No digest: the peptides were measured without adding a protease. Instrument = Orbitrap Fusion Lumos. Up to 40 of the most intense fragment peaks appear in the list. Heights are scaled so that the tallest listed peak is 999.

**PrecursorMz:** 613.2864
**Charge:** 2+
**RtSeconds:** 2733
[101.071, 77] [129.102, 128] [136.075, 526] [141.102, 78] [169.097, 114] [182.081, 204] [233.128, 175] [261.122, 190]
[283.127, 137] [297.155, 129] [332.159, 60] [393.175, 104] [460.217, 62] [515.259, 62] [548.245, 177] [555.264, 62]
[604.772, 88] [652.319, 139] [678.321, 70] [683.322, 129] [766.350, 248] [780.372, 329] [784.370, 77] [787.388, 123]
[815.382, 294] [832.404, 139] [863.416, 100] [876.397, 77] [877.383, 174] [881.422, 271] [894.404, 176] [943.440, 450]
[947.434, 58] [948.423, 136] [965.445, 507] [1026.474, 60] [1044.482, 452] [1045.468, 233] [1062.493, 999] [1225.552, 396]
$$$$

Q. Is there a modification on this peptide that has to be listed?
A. No modification to report.

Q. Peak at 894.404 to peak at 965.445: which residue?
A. Observed 71.041, residue mass 71.037, matched to alanine (A).

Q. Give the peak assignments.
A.
101.071,Imm-Q
136.075,Imm-Y
141.102,internal-PA-CO
169.097,internal-PA
182.081,y1
233.128,a2
261.122,b2
283.127,y2
297.155,internal-PAQ
332.159,b3
393.175,y3-H2O
460.217,b4
515.259,internal-PAQFA
548.245,y4
604.772,precursor-NH3²⁺
652.319,internal-PAQFAH
678.321,b6
766.350,y6
787.388,a7
815.382,b7
876.397,y7-H2O
877.383,y7-NH3
894.404,y7
943.440,b8
947.434,y8-H2O
948.423,y8-NH3
965.445,y8
1026.474,b9-H2O
1044.482,b9
1045.468,y9-NH3
1062.493,y9
1225.552,precursor

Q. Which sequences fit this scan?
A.
- YPAQFAHQTY - 0.99